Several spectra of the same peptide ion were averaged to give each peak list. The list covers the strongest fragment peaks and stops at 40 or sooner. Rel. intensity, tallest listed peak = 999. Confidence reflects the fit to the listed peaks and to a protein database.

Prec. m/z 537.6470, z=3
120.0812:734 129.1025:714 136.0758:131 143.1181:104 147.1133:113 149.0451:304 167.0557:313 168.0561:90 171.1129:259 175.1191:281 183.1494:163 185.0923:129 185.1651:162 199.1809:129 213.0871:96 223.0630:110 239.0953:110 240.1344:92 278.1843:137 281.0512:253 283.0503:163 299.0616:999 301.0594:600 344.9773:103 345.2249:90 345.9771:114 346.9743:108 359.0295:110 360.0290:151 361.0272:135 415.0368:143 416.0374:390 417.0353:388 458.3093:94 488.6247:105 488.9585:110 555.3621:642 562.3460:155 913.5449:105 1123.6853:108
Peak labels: 175.1191 -> y1; 345.2249 -> y3; 458.3093 -> y4; 555.3621 -> y5; 278.1843 -> y5²⁺; 913.5449 -> y8; 1123.6853 -> y10; 562.3460 -> y10²⁺; 488.6247 -> y13³⁺; 120.0812 -> imm. F; 488.9585 -> y13³⁺ 13C
ID: FPDKPITEKPLAVR, strong
Modified residues: none
Formula: C75H123N19O20
Calculated monoisotopic mass: 1609.9192 Da
Organism: Escherichia coli
Order not shown by the fragments: P2-K4, P5-I6, T7-K9, A12-V13

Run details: Biological source: Escherichia coli. MS/MS fragmentation: HCD.